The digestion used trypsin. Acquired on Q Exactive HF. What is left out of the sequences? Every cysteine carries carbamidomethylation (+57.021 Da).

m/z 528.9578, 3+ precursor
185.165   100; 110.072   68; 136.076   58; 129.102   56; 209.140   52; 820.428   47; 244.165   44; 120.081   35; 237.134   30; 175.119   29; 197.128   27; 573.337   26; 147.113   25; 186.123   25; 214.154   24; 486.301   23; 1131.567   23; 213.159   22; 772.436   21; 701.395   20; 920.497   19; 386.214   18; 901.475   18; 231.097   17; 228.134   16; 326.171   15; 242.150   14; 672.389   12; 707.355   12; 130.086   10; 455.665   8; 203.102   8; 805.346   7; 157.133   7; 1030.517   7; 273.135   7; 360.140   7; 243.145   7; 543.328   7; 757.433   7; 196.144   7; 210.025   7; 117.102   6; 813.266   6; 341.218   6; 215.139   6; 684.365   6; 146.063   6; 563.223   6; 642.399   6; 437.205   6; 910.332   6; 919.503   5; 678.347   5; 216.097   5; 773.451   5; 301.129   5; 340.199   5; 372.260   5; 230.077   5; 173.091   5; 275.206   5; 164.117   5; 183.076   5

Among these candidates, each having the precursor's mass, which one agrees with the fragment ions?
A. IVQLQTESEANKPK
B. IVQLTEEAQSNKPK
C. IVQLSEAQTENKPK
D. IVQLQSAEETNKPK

The answer is B, IVQLTEEAQSNKPK. Count the b and y ions that match: 7 for A, 12 for B, 7 for C and 7 for D.

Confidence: confident
Identified fragments: a2 = 185.165, y1-H2O = 129.102, y2 = 244.165, y5 = 573.337, y1 = 147.113, y4 = 486.301, y10 = 1131.567, b2 = 213.159, y7 = 772.436, y6 = 701.395, y8 = 901.475, y1-NH3 = 130.086, y9 = 1030.517, int. TEE = 360.140, b3 = 341.218, y6-NH3 = 684.365, y12-NH3 2+ = 678.347, int. NKP = 340.199, y3 = 372.260